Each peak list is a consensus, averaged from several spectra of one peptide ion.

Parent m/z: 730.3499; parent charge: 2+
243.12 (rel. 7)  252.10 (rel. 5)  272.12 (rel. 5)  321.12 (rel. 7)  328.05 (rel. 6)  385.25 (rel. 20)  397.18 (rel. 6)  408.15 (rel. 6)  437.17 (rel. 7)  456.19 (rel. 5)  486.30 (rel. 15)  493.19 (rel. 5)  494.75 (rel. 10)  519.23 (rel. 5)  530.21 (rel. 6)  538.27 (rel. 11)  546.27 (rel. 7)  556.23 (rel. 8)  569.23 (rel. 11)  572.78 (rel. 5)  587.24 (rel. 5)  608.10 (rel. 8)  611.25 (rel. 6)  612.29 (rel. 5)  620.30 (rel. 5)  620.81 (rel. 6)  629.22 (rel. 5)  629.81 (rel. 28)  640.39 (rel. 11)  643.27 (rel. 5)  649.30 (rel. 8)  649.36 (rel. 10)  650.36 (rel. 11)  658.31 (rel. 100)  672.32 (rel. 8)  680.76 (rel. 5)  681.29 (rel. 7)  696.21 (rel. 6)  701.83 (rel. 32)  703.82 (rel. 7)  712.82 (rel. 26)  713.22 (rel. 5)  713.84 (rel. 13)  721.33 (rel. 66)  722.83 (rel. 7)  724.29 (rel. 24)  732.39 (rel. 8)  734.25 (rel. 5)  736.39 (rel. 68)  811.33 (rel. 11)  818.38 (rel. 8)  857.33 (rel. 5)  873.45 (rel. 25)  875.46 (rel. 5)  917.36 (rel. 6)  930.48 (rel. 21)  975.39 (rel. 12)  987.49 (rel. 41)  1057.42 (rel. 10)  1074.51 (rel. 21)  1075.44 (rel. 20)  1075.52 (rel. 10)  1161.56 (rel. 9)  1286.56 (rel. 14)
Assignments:
385.25: y3 +PIR
486.30: y4 +T
649.36: y5 +Y
736.39: y6 +S
873.45: y7 +H
930.48: y8 +G
987.49: y9 +G
1074.51: y10 +S
1161.56: y11 +S
629.81: y12++ +P
658.31: y13++ +G
701.83: y14++ +S
530.21: b7
587.24: b8 +G
724.29: b9 +H
811.33: b10 +S
1075.44: b12 +YT
572.78: y11-NH3++
620.81: y12-H2O++
649.30: y13-H2O++
569.23: b8-H2O
1057.42: b12-H2O
721.33: precursor-H2O++
252.10: int GGH
272.12: int PSS
1075.52: y10 iso1
Call: GSGPSSGGHSYTPIR (prob. 99%)
Modifications: none
Monoisotopic mass: 1458.6852 Da
Matched intensity: 66%
Cleavages seen: 12 of 14

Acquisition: Sample species: Zea mays. Precursor fragmentation: CID.